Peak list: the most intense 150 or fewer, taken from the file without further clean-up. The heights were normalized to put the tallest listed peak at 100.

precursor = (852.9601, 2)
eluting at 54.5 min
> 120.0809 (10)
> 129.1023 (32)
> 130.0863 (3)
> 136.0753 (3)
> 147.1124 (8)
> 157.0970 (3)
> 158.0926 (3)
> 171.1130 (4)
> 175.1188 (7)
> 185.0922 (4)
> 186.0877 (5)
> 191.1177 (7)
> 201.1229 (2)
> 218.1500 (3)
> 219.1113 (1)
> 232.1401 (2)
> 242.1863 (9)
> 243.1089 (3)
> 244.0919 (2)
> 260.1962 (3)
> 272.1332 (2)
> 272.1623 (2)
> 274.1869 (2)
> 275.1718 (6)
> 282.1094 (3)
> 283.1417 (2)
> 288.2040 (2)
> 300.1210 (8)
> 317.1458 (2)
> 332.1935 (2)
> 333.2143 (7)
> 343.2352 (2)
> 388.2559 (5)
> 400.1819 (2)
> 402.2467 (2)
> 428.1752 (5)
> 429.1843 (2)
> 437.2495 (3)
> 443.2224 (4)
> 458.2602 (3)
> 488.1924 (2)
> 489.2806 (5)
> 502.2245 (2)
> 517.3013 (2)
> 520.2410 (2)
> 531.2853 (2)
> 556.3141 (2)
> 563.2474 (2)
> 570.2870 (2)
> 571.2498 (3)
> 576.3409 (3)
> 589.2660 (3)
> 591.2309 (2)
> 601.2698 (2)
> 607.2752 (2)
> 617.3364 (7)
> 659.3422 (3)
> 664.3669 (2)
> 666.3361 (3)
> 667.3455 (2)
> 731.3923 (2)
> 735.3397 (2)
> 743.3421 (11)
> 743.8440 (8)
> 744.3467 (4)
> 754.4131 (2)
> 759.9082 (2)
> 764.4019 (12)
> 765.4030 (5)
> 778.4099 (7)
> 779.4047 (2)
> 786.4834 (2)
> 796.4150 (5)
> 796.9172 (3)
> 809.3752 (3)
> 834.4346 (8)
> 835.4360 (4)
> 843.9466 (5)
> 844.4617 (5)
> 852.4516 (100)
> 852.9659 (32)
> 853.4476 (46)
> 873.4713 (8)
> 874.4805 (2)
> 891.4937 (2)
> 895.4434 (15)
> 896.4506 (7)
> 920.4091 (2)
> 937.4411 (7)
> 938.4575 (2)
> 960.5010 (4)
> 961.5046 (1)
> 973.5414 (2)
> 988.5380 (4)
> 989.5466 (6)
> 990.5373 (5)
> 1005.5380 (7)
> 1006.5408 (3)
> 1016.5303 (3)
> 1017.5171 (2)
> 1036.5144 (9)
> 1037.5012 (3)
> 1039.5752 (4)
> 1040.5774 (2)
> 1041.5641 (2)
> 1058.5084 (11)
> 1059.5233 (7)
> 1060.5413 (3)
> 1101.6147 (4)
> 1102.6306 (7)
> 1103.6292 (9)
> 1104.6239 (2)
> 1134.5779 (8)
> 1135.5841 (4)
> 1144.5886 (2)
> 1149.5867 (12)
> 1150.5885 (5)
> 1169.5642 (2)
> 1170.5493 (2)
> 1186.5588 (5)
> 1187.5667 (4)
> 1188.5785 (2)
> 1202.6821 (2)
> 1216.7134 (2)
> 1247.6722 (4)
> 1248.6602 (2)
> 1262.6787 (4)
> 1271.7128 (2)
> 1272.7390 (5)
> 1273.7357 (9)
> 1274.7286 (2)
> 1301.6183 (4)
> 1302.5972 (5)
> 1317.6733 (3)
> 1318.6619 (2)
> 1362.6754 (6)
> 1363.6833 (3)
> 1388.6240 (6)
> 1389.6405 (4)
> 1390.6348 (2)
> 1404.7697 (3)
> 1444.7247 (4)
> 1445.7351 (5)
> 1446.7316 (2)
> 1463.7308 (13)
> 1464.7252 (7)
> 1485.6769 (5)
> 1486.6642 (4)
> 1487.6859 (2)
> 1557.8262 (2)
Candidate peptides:
  LKTDLENINFEIGAK (confident, 99%)
Theoretical neutral mass: 1703.9094 Da
Matched intensity: 28%
Bond coverage: 14 of 14
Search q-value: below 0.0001
Order taken from the database: none
Peak assignments: 120.0809: immonium F; 129.1023: y1-H2O; 130.0863: y1-NH3; 147.1124: y1; 201.1229: y2-NH3; 218.1500: y2; 242.1863: b2; 275.1718: y3; 343.2352: b3; 388.2559: y4; 437.2495: y8-H2O++; 458.2602: b4; 517.3013: y5; 659.3422: b11++; 664.3669: y6; 778.4099: y7; 796.4150: y14++; 796.9172: y14++ M+1; 843.9466: parent-H2O++; 852.9659: parent++; 873.4713: y8-H2O; 874.4805: y8-H2O M+1; 891.4937: y8; 1005.5380: y9; 1006.5408: y9 M+1; 1041.5641: b9; 1134.5779: y10; 1135.5841: y10 M+1; 1247.6722: y11; 1317.6733: b11; 1362.6754: y12; 1363.6833: y12 M+1; 1445.7351: y13-H2O; 1446.7316: y13-H2O M+1; 1463.7308: y13; 1464.7252: y13 M+1

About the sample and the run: The sample under study is from Maribacter sp. MAR_2009_72. Cells pelleted, bead-beating lysis, short SDS-PAGE run, in-gel trypsin digestion, C18 desalting; EASY-nLC 1200 with self-packed C18 column, 85 min gradient, Q Exactive HF data-dependent top 15 acquisition, label-free quantification. Recorded for this sample: strain: MAR_2009_72 (DSM 29384); material: cells; medium: HaHa_100V with 0.3 g/L casamino acids; treatment: galactose; dose: 2 g/L; time: harvest at OD600 0.25. Digestion of the proteins employed trypsin. The instrument in this experiment was Q Exactive HF; ions were fragmented by HCD.